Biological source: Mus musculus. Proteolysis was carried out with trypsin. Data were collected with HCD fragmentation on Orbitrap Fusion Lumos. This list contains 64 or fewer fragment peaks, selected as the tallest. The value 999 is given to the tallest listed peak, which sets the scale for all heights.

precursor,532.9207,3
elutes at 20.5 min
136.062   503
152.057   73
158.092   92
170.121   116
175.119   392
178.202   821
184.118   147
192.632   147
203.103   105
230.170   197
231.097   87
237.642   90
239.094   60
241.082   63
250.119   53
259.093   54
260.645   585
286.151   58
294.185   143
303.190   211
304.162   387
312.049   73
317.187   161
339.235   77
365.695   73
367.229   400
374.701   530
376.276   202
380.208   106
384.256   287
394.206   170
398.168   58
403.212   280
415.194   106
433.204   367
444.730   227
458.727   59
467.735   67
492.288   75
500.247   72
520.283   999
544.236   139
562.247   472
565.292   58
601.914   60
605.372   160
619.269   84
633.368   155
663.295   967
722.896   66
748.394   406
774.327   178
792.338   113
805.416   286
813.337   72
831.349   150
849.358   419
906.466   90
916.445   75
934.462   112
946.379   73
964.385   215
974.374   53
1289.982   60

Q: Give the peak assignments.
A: y1 +R (175.12); y2 +E (304.16); y3 +E (433.20); y4 +E (562.25); y5 +T (663.30); y6 +E (792.34); y7 +G (849.36); y8 +D (964.39); b1 +(tmt)-H (367.23); b1++ (184.12); b2 +H(ox) (520.28); b2++ (260.65); b3 +L (633.37); b3++ (317.19); b4 +D (748.39); b4++ (374.70); b5 +G (805.42); b5++ (403.21); b6 +E (934.46); b6++ (467.74); y1-NH3 (158.09); y2-H2O (286.15); y3-H2O (415.19); y4-H2O (544.24); y6-H2O (774.33); y7-H2O (831.35); y8-H2O (946.38); b4-H2O++ (365.70); b5-H2O++ (394.21); b6-H2O (916.45); b6-H2O++ (458.73); a1 (339.24); a2 (492.29); a3 (605.37); a6 (906.47); int. ET-CO (203.10); int. ET (231.10); int. EE-H2O (241.08); int. EE (259.09); tag ion (230.17)

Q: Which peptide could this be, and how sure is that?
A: (tmt)-HH(ox)LDGETEEER [90%]